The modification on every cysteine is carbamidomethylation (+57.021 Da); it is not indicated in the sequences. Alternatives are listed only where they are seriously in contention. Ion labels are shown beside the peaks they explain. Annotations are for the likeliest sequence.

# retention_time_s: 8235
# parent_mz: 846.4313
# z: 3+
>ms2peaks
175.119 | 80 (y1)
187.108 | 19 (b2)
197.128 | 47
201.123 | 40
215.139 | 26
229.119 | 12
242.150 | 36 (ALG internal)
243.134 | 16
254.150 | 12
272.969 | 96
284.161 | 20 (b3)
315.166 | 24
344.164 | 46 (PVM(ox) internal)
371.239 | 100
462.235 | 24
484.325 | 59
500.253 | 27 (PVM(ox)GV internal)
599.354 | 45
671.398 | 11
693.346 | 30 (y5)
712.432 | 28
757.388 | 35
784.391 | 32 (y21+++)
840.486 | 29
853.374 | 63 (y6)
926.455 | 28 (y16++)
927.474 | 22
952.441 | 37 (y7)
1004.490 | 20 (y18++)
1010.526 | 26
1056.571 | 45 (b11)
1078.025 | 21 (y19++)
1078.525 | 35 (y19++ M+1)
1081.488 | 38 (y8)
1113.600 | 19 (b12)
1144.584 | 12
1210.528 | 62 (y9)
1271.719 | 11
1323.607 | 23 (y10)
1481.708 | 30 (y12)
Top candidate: SVPVM(ox)GVSVALGTIEEVCSFFHR, confident
Monoisotopic mass: 2536.2454 Da; Intensity explained: 51%; Cleavages seen: 14 of 22; Protein: 52 kDa repressor of the inhibitor of the protein kinase (THAP12, O43422); Protein positions: 371-393; Taxon: Homo sapiens; Order taken from the database: S1-V2, G6-V7, S8-L11, S19-H22

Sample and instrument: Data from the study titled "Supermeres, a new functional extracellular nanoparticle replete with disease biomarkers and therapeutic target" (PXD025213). The sample was prepared from Homo sapiens. Enzyme: trypsin. Peptides were fragmented with HCD and the spectra were recorded on Q Exactive Plus.